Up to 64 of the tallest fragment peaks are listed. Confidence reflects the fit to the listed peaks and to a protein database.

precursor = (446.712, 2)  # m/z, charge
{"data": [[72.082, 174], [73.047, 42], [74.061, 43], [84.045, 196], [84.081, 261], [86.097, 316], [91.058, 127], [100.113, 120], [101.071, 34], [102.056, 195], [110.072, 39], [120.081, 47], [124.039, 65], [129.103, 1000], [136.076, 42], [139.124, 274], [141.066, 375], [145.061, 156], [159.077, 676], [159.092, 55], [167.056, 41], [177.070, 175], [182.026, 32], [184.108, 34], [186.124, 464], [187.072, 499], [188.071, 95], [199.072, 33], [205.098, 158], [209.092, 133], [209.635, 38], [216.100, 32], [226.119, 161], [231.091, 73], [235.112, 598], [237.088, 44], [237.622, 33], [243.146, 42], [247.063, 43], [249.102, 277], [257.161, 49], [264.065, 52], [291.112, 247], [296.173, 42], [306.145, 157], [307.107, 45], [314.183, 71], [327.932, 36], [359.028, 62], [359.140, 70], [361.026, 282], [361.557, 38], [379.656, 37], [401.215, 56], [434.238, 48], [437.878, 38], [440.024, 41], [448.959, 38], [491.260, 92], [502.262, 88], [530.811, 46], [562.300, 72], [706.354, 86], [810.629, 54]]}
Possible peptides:
  GESGAGKTW [confident]
Elemental formula: C38H57N11O14 | Organism: Homo sapiens | Order taken from the database: G1-E2, S3-G4
Fragment annotation:
- 74.061: imm(T)
- 84.045: imm(E-H2O)
- 84.081: imm(K-NH3)
- 102.056: imm(E)
- 159.077: a2
- 159.092: imm(W)
- 187.072: b2
- 205.098: y1
- 216.100: SGA internal
- 237.622: y4-NH3^2+
- 257.161: AGK internal
- 306.145: y2
- 314.183: GAGK internal
- 434.238: y3
- 491.260: y4
- 562.300: y5
- 706.354: y7

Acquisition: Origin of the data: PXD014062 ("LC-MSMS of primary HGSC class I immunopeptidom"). This one is from Homo sapiens. Keep in mind that nobody digested this sample with a protease before measuring it. Data acquired on Q Exactive HF.